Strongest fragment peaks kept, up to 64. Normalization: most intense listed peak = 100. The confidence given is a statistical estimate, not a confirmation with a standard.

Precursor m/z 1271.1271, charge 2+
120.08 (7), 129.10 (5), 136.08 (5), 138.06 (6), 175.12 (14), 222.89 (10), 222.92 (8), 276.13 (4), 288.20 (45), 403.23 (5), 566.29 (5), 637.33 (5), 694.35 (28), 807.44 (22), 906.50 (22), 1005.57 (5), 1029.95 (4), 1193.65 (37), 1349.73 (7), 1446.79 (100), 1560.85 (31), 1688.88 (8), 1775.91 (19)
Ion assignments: 175.12 is y1; 288.20 is y2; 403.23 is y3; 566.29 is y4; 637.33 is y5; 694.35 is y6; 807.44 is y7; 906.50 is y8; 1005.57 is y9; 1193.65 is y11; 1349.73 is y13; 1446.79 is y14; 1560.85 is y15; 1688.88 is y16; 1775.91 is y17; 276.13 is internal FQ; 120.08 is imm(F); 136.08 is imm(Y)
Interpretation: TAASC[+57.0215]FQSQNPGVSTVVLGAYDLR - 0.99
Chemical formula: C109H173N31O37S; Calculated mass: 2540.2329 Da; Explained intensity: 92%; Cleavages seen: 15 of 23; Source protein: Azurocidin (AZU1, P20160); Position in protein: 64-87; Species: Homo sapiens; Observed mass: 2540.240 Da; Order not shown by the fragments: T1-Q7, G12-V13, S14-T15

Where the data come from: The sample analysed here came from Homo sapiens. Conditions of this sample: material: liver tissue; method: LC-MS/MS, Q Exactive HF. Method used for fragmentation: HCD.